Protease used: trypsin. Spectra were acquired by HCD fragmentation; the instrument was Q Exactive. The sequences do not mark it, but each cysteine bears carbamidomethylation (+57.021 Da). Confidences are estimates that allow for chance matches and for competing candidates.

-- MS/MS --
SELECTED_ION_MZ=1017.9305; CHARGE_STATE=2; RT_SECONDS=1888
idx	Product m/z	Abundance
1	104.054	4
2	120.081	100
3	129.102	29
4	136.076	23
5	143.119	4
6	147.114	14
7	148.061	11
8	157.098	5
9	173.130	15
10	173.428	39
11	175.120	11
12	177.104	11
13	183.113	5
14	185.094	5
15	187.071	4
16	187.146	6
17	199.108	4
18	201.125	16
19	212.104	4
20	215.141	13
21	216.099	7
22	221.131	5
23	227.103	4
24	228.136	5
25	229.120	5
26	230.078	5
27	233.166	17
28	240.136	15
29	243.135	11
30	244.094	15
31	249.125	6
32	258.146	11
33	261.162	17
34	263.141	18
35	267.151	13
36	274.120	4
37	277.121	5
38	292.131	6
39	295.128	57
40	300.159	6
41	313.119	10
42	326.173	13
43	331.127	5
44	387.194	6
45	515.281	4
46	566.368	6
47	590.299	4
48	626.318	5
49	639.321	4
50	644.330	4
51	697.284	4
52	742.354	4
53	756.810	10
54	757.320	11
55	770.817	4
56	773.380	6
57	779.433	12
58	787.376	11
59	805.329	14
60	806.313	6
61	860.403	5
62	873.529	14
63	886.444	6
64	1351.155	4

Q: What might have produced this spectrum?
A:
1) KEEKEESDDDMGFSLFE (confidence 99%)

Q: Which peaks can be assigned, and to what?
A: 148.061 [y(1) +E]; 295.128 [y(2) +F]; 258.146 [b(2) +KE]; 387.194 [b(3) +E]; 515.281 [b(4) +K]; 644.330 [b(5) +E]; 773.380 [b(6) +E]; 860.403 [b(7) +S]; 697.284 [b(12)^2]; 770.817 [b(13)^2 +F]; 277.121 [y(2)-H2O]; 240.136 [b(2)-H2O]; 626.318 [b(5)-H2O]; 805.329 [b(14)-H2O^2]; 274.120 [GFS-H2O internal]; 292.131 [GFS internal]; 104.054 [imm(M)]; 120.081 [imm(F)]

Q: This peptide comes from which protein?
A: Large ribosomal subunit protein P2z (RPP2A, P51407), residues 99 to 115; number of other genes with the same peptide: 10.

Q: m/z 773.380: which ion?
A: The ion b(6) accounts for m/z 773.380: the first 6 residues (KEEKEE), charge 1+.